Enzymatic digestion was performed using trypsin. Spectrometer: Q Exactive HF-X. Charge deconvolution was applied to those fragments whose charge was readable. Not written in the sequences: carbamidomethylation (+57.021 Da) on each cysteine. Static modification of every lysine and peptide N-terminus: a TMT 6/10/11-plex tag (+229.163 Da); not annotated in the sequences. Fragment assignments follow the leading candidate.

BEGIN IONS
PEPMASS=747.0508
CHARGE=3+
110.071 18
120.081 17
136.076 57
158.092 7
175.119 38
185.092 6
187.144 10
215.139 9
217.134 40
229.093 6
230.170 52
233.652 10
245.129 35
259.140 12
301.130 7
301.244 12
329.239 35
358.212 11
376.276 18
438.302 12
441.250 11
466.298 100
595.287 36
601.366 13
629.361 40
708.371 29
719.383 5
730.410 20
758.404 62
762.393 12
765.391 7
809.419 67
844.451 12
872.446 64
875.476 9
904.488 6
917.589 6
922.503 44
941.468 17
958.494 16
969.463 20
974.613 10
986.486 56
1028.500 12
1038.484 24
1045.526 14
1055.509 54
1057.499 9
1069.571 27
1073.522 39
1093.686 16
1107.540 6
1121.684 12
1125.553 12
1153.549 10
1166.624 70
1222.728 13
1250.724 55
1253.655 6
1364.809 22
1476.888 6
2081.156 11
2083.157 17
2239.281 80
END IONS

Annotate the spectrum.
- 175.119: y(1) +R
- 595.287: y(5)
- 708.371: y(6) +I
- 809.419: y(7) +T
- 922.503: y(8) +L
- 1069.571: y(9) +F
- 1166.624: y(10) +P
- 1253.655: y(11) +S
- 329.239: b(1) +V
- 466.298: b(2) +H
- 233.652: b(2)++
- 629.361: b(3) +Y
- 758.404: b(4) +E
- 872.446: b(5) +N
- 986.486: b(6) +N
- 1073.522: b(7) +S
- 158.092: y(1)-NH3
- 259.140: y(2)-NH3
- 904.488: y(8)-H2O
- 969.463: b(6)-NH3
- 1055.509: b(7)-H2O
- 1153.549: b(8)-NH3
- 301.244: a(1)
- 438.302: a(2)
- 601.366: a(3)
- 730.410: a(4)
- 844.451: a(5)
- 958.494: a(6)
- 1045.526: a(7)
- 185.092: internal SP
- 187.144: internal LT-CO
- 215.139: internal LT
- 217.134: internal PF-CO
- 229.093: internal NN
- 245.129: internal PF
- 301.130: internal HY
- 358.212: internal PFL
- 110.071: immonium H
- 120.081: immonium F
- 136.076: immonium Y
- 230.170: tag ion

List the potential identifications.
VHYENNSPFLTITSMTR [high, 99%]

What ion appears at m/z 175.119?
m/z 175.119 is assigned as y(1), that is, the last residue (R), charge 1+.

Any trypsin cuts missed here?
Count: 0.

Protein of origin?
Dolichyl-diphosphooligosaccharide--protein glycosyltransferase subunit 1 (RPN1, P04843), residues 216 to 232.